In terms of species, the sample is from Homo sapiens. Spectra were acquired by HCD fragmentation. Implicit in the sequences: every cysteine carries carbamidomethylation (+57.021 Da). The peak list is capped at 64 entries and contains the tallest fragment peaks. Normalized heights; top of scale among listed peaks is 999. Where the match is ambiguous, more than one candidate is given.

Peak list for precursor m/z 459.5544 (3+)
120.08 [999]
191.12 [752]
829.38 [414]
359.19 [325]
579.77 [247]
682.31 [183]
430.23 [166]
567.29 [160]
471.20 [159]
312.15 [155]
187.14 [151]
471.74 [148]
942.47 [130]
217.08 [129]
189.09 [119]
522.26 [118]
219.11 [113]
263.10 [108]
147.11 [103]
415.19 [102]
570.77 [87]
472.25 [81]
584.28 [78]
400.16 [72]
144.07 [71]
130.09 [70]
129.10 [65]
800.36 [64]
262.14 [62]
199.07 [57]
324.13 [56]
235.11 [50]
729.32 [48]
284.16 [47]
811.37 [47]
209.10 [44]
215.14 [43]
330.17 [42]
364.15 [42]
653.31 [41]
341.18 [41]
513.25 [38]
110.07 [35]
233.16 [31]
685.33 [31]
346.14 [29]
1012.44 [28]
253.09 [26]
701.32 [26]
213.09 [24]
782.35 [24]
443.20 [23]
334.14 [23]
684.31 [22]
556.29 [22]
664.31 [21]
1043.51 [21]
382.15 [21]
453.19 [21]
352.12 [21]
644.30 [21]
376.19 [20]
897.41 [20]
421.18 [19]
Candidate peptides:
#1 AFDTLFDHAPDK: confident, 99%
PTMs: none | Chemical formula: C63H89N15O20 | Cleavages seen: 11 of 11 | Order not shown by the fragments: none
Marked peaks:
mz,ion
147.11,y1 +K
262.14,y2 +D
359.19,y3 +P
430.23,y4 +A
567.29,y5 +H
682.31,y6 +D
829.38,y7 +F
415.19,y7++
942.47,y8 +L
471.74,y8++
1043.51,y9 +T
522.26,y9++
579.77,y10++ +D
653.31,y11++ +F
219.11,b2 +AF
334.14,b3 +D
129.10,y1-H2O
130.09,y1-NH3
341.18,y3-H2O
664.31,y6-H2O
811.37,y7-H2O
513.25,y9-H2O++
570.77,y10-H2O++
644.30,y11-H2O++
191.12,a2
187.14,int(TL-CO)
189.09,int(DT-CO)
199.07,int(DT-H2O)
209.10,int(HA)
213.09,int(PD)
215.14,int(TL)
217.08,int(DT)
235.11,int(FD-CO)
253.09,int(DH)
263.10,int(FD)
312.15,int(DTL-H2O)
324.13,int(DHA)
330.17,int(DTL)
346.14,int(FDT-H2O)
364.15,int(FDT)
376.19,int(LFD)
400.16,int(FDH)
421.18,int(DHAP)
471.20,int(FDHA)
110.07,immonium H
120.08,immonium F